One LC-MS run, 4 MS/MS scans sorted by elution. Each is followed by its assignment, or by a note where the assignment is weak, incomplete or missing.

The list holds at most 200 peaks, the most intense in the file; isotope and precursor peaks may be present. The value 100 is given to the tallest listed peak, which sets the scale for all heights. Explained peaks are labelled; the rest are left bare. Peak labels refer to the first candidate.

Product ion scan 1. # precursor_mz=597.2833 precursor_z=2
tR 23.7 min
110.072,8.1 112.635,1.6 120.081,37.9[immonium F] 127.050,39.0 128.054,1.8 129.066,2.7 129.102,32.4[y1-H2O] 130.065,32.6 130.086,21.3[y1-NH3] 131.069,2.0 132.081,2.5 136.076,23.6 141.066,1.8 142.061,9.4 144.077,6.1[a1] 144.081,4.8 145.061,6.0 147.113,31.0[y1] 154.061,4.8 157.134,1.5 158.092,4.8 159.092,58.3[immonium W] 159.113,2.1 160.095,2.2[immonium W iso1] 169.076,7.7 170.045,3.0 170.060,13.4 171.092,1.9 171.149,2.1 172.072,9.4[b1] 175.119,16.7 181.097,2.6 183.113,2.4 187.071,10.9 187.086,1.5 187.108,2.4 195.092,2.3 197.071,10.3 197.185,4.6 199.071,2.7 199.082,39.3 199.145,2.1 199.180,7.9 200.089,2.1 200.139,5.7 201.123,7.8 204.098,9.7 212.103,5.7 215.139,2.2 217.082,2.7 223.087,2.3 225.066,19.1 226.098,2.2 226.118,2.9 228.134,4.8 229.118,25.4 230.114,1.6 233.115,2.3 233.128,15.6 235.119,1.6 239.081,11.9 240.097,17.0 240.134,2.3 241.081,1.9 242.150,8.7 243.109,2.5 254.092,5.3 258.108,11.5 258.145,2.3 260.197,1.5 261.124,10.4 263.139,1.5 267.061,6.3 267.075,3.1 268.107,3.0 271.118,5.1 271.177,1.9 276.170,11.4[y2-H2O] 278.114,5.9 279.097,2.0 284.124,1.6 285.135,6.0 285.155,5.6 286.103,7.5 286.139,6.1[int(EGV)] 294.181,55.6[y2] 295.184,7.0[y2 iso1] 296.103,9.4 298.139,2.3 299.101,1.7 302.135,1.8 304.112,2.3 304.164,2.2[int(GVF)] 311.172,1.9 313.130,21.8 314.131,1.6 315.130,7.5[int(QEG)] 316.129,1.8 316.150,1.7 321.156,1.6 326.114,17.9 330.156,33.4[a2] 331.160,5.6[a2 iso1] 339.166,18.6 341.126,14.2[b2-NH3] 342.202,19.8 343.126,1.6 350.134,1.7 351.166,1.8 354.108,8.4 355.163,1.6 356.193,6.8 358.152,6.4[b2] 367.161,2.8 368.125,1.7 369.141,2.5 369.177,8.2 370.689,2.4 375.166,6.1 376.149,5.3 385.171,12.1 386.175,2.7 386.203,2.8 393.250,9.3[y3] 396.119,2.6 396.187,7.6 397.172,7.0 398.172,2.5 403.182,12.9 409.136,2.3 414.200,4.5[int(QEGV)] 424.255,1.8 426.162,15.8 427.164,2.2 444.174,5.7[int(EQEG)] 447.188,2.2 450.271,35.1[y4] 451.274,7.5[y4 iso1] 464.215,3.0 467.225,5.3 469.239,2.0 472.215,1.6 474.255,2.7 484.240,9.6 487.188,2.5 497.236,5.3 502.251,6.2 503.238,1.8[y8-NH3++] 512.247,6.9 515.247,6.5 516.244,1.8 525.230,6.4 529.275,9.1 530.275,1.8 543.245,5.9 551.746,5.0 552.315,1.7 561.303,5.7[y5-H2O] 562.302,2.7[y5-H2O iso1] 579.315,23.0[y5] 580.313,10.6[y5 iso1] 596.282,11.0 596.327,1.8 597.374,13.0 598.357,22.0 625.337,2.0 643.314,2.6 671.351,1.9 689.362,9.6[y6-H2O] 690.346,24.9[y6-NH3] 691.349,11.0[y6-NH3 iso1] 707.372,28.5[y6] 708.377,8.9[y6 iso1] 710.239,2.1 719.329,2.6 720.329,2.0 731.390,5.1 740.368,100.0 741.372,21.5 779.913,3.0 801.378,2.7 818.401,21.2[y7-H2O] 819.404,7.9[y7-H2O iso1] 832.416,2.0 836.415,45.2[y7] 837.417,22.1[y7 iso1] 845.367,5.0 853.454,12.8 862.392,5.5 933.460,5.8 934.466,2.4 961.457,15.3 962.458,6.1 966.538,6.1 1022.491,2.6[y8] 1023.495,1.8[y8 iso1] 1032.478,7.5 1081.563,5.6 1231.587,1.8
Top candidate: [+57.0215]-NWEQEGVFK
Confidence: 0.85

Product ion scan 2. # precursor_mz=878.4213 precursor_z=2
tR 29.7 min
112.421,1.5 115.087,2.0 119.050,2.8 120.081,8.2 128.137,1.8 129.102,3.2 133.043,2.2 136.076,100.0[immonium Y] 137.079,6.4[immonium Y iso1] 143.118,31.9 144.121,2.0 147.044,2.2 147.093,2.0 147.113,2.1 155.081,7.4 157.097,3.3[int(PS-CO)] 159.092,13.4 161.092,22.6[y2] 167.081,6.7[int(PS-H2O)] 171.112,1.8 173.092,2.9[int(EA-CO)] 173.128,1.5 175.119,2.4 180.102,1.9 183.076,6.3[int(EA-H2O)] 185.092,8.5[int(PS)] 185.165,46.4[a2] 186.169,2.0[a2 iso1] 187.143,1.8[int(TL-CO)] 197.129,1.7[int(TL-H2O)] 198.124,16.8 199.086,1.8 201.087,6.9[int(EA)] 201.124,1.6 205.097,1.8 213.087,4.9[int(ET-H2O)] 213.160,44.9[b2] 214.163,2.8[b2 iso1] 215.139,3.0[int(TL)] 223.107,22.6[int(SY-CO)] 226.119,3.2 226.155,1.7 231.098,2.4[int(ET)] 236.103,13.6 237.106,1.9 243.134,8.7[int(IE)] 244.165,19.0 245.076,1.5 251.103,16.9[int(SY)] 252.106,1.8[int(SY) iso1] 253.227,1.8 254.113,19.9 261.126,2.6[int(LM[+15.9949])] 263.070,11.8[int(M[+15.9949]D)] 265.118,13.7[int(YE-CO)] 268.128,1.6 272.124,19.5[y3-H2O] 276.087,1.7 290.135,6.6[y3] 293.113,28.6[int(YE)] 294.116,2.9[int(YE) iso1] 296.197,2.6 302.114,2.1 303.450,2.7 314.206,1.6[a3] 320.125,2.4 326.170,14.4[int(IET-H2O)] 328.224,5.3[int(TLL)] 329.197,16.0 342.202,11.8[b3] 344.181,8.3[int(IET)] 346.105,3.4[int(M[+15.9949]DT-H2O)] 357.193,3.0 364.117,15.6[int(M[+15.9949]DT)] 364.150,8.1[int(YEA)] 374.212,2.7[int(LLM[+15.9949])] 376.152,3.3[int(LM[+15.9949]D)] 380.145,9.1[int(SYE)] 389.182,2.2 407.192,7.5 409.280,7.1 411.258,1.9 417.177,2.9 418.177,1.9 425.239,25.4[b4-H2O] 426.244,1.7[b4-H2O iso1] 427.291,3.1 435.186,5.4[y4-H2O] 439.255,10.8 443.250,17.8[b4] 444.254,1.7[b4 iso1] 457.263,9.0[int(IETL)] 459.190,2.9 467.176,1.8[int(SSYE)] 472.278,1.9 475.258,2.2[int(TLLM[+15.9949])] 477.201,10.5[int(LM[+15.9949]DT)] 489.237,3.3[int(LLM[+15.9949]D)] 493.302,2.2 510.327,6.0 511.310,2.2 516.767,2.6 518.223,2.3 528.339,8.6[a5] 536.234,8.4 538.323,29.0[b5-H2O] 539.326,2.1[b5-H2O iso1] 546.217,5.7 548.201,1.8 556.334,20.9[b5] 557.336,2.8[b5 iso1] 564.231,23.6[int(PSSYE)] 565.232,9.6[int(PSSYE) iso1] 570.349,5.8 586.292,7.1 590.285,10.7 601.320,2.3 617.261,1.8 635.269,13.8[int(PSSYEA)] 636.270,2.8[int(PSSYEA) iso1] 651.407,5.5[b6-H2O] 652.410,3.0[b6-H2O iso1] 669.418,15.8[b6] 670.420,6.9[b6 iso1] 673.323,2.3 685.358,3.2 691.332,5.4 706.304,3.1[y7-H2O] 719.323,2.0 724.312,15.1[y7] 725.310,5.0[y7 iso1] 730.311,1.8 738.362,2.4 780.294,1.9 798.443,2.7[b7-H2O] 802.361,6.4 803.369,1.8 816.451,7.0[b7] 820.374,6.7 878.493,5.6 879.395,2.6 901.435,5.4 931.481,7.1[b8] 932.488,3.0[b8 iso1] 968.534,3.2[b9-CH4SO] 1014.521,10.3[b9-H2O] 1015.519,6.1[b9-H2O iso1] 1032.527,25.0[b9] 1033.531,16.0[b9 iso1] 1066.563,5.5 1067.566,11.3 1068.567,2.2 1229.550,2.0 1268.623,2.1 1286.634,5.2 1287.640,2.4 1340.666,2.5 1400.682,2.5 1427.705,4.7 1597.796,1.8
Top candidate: VIETLLM[+15.9949]DTPSSYEAA
Confidence: 0.99

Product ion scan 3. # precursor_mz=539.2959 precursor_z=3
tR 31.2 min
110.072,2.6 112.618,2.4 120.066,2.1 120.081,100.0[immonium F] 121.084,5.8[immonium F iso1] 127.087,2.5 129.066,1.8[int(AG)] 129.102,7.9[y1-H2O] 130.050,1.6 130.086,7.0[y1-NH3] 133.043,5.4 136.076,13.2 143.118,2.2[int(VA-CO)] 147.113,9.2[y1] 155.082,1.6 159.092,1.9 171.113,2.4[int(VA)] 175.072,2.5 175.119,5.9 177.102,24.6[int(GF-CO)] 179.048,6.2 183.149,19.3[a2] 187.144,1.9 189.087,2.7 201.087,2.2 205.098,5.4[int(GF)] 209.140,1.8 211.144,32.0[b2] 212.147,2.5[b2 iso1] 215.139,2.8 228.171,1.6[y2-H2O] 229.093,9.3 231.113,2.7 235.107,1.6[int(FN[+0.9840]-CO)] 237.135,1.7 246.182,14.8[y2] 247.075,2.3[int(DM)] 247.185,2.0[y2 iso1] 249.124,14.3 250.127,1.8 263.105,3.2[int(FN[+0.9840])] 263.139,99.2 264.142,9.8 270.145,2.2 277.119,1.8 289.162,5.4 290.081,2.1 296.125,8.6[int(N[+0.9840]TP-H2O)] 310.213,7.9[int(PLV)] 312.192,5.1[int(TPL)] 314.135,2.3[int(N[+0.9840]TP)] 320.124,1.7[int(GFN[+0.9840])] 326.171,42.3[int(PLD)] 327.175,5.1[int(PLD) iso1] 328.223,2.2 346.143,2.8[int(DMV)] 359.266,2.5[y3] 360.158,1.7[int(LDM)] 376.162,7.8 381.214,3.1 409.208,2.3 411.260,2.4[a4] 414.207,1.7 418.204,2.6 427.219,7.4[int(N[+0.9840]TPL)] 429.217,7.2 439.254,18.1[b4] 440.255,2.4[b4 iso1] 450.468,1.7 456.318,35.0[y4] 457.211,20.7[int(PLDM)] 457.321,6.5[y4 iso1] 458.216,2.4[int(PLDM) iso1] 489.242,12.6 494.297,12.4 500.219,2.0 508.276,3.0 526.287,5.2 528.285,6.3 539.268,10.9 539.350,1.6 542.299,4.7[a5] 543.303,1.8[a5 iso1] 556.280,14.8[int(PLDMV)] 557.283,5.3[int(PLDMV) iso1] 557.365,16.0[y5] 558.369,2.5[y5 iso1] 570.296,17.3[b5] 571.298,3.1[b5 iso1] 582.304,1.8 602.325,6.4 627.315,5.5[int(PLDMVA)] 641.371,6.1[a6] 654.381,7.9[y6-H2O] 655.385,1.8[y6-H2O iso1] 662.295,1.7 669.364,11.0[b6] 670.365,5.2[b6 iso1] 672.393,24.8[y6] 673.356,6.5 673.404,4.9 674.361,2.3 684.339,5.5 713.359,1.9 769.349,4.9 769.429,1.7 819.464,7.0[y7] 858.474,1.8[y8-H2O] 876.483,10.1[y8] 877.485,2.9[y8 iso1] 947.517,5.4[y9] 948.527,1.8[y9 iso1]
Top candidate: IPLDMVAGFN[+0.9840]TPLVK
Confidence: 0.99

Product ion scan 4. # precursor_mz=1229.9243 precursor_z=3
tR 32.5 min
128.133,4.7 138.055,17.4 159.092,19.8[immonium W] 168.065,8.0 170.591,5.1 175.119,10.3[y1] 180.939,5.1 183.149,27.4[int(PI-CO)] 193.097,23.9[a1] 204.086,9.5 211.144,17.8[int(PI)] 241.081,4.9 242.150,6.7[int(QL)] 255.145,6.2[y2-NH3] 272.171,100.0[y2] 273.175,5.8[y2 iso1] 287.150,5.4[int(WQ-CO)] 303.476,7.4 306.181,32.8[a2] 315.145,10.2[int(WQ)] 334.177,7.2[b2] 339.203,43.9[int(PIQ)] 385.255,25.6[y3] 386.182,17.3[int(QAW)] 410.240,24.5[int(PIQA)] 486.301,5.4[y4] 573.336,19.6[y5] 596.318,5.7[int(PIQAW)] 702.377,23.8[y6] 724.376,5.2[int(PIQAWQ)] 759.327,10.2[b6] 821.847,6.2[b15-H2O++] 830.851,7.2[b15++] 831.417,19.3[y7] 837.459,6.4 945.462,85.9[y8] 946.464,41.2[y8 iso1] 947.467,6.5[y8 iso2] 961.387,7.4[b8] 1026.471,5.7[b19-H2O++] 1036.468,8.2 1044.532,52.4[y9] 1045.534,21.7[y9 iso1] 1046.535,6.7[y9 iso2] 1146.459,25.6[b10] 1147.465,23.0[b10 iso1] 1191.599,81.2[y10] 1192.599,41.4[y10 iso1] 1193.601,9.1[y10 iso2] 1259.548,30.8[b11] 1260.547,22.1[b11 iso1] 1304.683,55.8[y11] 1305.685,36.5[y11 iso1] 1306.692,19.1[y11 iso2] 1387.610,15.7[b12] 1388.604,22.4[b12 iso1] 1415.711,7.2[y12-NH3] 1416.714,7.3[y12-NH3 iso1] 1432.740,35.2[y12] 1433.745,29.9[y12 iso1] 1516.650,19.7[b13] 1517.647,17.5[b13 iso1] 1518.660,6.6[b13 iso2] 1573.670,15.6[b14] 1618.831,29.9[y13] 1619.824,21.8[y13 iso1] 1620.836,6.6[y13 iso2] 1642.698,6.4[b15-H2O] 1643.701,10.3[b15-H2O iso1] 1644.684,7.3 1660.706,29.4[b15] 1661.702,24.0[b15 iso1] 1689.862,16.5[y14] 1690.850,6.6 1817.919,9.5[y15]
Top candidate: [+57.0215]-YLC[+57.0215]GAHSDGQLQEGSPIQAWQLFVNEESTIPR
Confidence: 0.30
Runners-up: YLC[+57.0215]GAH[+57.0215]SDGQLQEGSPIQAWQLFVNEESTIPR (prob. 0.10)
These differ only in where the modification sits.

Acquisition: The biological material was derived from Homo sapiens. Protease: trypsin. Tandem mass spectra were obtained on Q Exactive HF.